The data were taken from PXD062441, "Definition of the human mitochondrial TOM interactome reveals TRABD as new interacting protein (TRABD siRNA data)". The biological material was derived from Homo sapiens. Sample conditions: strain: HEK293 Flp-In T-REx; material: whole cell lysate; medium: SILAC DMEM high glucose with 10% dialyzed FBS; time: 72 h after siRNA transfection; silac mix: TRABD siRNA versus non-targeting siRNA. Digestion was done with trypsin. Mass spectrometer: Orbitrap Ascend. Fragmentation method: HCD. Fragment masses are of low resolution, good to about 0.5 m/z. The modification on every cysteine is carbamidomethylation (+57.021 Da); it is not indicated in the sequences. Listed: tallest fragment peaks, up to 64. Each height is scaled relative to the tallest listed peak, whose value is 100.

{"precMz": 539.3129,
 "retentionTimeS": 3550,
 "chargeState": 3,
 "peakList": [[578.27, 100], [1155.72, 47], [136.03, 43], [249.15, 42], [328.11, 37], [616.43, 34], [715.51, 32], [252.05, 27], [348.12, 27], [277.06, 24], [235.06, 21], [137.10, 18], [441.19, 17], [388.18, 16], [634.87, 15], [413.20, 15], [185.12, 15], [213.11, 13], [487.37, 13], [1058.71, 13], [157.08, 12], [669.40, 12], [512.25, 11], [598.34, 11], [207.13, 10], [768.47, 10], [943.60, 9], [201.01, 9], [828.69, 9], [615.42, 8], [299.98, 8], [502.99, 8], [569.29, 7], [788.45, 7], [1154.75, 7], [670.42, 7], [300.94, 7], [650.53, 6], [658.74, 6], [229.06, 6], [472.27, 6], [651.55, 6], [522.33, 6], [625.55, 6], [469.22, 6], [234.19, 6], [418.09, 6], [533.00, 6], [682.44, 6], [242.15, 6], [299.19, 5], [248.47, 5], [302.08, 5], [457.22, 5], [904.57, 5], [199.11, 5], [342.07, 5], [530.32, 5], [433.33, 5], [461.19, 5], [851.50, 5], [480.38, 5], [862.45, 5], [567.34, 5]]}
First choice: IYALPDDLVEVK(+8)PK(+8) (confident, 99%)
Formula: C63[13C]12H122N12[15N]4O22; Error: -2.2 ppm; Matched intensity: 57%; Backbone bonds with an ion: 10 of 13; Protein match: Plastin-1 (PLS1, Q14651); Residues: 598-611; Taxon: Homo sapiens
Assignments:
136.03,imm(Y)
234.19,y(2)-H2O
249.15,a(2)
252.05,y(2)
277.06,b(2) or y(7)^3+
348.12,b(3)
388.18,y(3)
433.33,a(4)
461.19,b(4)
472.27,y(8)^2+
487.37,y(4)
578.27,y(10)^2+
598.34,y(5)-H2O
616.43,y(5)
634.87,y(11)^2+
715.51,y(6)
788.45,b(7)
828.69,y(7)
943.60,y(8)
1058.71,y(9)
1155.72,y(10)